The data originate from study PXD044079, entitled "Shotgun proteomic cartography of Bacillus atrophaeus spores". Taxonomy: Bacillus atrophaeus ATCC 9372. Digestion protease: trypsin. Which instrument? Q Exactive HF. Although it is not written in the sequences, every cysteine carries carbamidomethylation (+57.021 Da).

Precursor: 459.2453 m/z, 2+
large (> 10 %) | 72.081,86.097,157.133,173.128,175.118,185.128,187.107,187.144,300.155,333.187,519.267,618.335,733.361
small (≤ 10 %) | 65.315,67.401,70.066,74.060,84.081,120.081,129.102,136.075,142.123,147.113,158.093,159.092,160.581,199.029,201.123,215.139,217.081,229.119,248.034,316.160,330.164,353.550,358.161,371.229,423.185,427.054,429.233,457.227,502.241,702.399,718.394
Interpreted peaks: y1 at 175.118 | y3 at 333.187 | y4 at 519.267 | y5 at 618.335 | y6 at 733.361 | b2 at 185.128 | b3 at 300.155 | y1-NH3 at 158.093 | y3-NH3 at 316.160 | y4-NH3 at 502.241 | a2 at 157.133 | internal LD-CO at 201.123 | internal LD at 229.119 | immonium V at 72.081 | immonium T at 74.060 | immonium L/I at 86.097 | immonium W at 159.092
Hits:
  ALDVWGTR (prob. 99%)
Formula: C41H64N12O12; Monoisotopic mass: 916.4767 Da; Error: -0.7 ppm; Backbone bonds with an ion: 5 of 7; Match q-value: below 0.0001; Species: Bacillus atrophaeus; Measured neutral mass: 916.476 Da